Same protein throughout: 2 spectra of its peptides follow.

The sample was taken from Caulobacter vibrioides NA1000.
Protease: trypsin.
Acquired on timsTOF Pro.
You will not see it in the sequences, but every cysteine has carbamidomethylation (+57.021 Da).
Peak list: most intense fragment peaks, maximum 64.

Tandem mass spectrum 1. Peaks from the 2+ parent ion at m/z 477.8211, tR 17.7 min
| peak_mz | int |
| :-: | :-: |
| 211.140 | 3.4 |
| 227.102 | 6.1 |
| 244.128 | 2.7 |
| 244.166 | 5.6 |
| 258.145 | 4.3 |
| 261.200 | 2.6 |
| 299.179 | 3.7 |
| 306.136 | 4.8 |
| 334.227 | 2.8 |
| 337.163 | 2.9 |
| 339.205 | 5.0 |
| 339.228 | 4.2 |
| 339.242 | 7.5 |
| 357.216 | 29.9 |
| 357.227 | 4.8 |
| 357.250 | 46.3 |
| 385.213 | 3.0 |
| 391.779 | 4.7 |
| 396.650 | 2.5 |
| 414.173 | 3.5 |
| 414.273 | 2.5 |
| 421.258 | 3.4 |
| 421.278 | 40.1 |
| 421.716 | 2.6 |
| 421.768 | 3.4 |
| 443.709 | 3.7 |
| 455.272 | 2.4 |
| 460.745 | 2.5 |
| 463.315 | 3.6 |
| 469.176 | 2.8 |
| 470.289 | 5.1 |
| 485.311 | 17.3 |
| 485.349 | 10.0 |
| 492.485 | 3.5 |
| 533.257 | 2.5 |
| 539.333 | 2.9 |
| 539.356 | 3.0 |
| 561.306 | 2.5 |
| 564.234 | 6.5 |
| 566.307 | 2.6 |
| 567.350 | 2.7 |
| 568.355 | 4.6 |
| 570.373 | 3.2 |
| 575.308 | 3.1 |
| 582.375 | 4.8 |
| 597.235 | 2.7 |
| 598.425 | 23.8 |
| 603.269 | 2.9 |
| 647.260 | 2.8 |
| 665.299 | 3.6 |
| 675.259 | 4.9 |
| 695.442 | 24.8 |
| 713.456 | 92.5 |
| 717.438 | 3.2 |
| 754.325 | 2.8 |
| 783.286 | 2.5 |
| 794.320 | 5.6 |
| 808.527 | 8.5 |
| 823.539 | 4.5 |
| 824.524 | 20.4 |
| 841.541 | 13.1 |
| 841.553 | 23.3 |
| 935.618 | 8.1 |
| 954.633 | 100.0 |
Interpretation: IKDLKPIK (0.99)
Assignments: {"int(KD)": 244.128, "b_3-H2O": 339.205, "b_3": 357.216, "y_6^2": 357.227, "y_3": 357.250, "y_7^2": 421.278, "b_4": 470.289, "int(KDLK)": 485.311, "y_4": 485.349, "y_5": 598.425, "b_6": 695.442, "y_6": 713.456, "b_7": 808.527, "y_7-H2O": 823.539, "y_7-NH3": 824.524, "y_7": 841.553, "parent": 954.633}

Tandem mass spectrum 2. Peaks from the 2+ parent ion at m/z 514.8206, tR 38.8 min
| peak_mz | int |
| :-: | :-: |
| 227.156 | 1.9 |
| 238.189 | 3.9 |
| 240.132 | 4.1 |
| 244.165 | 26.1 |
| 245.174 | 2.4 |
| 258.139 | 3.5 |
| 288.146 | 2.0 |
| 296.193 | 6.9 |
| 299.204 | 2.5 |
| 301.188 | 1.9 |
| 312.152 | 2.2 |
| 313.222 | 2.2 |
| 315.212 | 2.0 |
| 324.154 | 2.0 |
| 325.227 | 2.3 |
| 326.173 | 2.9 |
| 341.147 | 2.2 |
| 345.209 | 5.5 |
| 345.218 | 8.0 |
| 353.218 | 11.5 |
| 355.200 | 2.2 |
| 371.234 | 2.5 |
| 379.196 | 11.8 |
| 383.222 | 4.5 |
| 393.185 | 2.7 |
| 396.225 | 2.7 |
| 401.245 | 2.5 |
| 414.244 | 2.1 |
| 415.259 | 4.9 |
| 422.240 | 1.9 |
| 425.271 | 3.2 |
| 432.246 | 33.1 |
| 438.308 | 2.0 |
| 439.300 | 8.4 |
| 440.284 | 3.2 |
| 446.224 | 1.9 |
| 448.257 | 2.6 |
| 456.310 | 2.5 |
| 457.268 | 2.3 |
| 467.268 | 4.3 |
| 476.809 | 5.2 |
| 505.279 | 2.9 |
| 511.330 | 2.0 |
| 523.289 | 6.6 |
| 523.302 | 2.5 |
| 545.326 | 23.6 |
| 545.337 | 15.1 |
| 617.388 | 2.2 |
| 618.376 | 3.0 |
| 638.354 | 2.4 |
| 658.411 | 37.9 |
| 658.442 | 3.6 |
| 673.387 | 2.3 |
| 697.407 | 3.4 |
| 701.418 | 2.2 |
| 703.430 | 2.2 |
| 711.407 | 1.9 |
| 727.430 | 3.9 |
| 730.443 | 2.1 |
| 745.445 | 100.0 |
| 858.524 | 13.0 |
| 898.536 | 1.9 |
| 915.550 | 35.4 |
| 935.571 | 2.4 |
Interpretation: LGISILSTPK (0.99)
Assignments: {"y_2": 244.165, "y_3": 345.209, "b_4-H2O": 353.218, "b_4": 371.234, "y_4": 432.246, "y_5": 545.326, "y_6": 658.411, "y_7-H2O": 727.430, "y_7": 745.445, "y_8": 858.524, "y_9-NH3": 898.536, "y_9": 915.550}

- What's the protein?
  Small ribosomal subunit protein uS8 (rpsH, B8H4E8).

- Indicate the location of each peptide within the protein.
  IKDLKPIK (91-98), LGISILSTPK (101-110).

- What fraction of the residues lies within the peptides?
  Covered: 18 of 132 residues = 14%.